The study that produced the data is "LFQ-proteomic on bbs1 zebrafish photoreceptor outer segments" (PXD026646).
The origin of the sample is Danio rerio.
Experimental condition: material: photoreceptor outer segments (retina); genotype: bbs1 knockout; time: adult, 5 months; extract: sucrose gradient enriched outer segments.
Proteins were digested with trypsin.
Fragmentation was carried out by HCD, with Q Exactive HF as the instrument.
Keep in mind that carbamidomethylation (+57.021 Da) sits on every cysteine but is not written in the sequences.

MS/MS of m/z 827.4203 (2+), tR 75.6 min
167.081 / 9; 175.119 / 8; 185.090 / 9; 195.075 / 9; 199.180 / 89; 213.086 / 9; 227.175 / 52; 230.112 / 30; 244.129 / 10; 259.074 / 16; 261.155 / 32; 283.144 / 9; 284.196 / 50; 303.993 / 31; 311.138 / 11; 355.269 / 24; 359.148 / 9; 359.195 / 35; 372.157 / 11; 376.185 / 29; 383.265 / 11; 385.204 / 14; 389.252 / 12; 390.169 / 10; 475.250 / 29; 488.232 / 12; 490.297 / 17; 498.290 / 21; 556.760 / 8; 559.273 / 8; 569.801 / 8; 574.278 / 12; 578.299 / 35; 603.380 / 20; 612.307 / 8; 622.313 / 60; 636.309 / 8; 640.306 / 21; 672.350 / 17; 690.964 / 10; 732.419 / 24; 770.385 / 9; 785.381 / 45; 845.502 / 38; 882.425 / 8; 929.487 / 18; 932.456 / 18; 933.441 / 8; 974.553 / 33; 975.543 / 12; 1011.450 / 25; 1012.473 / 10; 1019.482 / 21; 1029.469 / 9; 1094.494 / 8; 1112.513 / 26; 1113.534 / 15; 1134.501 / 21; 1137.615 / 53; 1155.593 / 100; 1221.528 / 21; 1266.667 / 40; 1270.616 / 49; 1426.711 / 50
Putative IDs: {"GTTQEYELELTTLR": "99%"}
PTMs: none | Precursor mass error: +0.2 ppm | Cleavages seen: 9 of 13 | Protein: Uncharacterized protein ccdc136b isoform X1 (ccdc136b, A0A8M2BBU7) | Protein's organism: Danio rerio | Precursor neutral mass: 1652.826 Da
Annotated peaks:
* 175.119 = y(1)
* 389.252 = y(3)
* 490.297 = y(4)
* 603.380 = y(5)
* 732.419 = y(6)
* 845.502 = y(7)
* 974.553 = y(8)
* 1137.615 = y(9)
* 1266.667 = y(10)